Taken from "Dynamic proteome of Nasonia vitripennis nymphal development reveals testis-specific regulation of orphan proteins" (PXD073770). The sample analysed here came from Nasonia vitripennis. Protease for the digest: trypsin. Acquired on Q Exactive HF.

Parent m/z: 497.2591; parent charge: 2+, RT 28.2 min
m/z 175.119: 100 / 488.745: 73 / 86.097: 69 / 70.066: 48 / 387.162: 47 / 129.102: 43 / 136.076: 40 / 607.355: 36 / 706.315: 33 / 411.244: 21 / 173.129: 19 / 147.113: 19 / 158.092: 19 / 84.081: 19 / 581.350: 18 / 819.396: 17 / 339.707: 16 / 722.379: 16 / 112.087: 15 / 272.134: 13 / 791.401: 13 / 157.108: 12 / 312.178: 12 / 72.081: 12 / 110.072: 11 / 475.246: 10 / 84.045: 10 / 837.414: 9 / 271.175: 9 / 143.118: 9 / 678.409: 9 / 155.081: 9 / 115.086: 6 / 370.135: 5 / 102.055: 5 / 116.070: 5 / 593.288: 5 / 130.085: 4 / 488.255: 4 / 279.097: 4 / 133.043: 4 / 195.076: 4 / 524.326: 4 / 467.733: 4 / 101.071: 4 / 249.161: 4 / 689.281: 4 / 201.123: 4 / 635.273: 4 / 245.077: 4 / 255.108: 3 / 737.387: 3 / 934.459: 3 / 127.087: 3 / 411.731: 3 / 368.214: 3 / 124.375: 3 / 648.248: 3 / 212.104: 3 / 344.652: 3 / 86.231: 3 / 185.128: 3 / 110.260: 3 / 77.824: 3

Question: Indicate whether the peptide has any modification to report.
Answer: No, none.

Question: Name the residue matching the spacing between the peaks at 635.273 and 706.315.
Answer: It works out to 71.042, which fits alanine (A) (residue mass 71.037).

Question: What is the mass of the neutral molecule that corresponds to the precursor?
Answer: Neutral mass: 992.504 Da; formula: (m/z − 1.00728) × 2.

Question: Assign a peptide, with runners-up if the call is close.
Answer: RDDFTAIR [99%]

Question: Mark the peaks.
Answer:
- 86.097: immonium L/I
- 112.087: immonium R-NH3
- 157.108: y1-H2O
- 158.092: y1-NH3
- 175.119: y1
- 185.128: internal AI
- 255.108: b2-NH3
- 271.175: y2-NH3
- 272.134: b2
- 344.652: b6-H2O++
- 370.135: b3-NH3
- 387.162: b3
- 488.255: parent-H2O++
- 488.745: parent-NH3++
- 607.355: y5
- 635.273: b5
- 689.281: b6-NH3
- 706.315: b6
- 722.379: y6
- 791.401: a7
- 819.396: b7
- 837.414: y7

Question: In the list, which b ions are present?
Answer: b2, b3, b5, b6 and b7.

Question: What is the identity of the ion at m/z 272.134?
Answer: m/z 272.134 is due to b2, that is, the first 2 residues (RD), charge 1+.